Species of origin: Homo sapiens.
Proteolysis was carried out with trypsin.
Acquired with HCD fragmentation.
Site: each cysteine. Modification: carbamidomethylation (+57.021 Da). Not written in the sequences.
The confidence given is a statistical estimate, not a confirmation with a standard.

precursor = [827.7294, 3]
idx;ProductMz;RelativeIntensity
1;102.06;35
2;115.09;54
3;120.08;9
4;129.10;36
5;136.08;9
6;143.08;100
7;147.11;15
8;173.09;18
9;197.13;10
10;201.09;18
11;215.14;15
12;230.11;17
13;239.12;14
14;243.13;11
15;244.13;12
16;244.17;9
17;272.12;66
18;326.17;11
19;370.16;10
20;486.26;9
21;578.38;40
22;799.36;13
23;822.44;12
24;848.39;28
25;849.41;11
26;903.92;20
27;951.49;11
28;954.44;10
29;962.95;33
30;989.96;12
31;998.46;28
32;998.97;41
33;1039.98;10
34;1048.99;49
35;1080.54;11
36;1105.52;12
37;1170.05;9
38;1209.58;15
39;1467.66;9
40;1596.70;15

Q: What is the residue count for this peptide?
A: 21 amino acid residues.

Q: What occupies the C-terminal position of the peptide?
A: The residue is lysine (K).

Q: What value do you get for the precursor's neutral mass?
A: Subtract 1.00728 from the m/z and multiply the result by 3: 2480.166 Da.

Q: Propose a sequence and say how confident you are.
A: AAELTATQVEEEEEEEDFRKK, probability 0.99

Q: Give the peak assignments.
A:
b2	143.08
b3	272.12
a2	115.09
y17 2+	1048.99
y16 2+ iso1	998.97
y4	578.38
y1-H2O	129.10
immonium E	102.06
y15 2+	962.95
y16 2+	998.46
y13 2+	848.39
y14-NH3 2+	903.92
AE internal	201.09
TA internal	173.09
TQ internal	230.11
LT internal	215.14
y9	1209.58
y12	1596.70
y1	147.11
y16-NH3 2+	989.96
y18 2+	1105.52
a3	244.13
y6	822.44
EL internal	243.13
y7	951.49
y8	1080.54
y15-NH3 2+	954.44
LT-H2O internal	197.13
y17-H2O 2+	1039.98
y19 2+	1170.05
immonium F	120.08
y11	1467.66
b5	486.26

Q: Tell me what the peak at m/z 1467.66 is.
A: m/z 1467.66: y11, the last 11 residues (EEEEEEDFRKK), charge 1+.

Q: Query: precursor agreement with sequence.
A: m/z calculated: 827.7258. Resulting error: +4.4 ppm.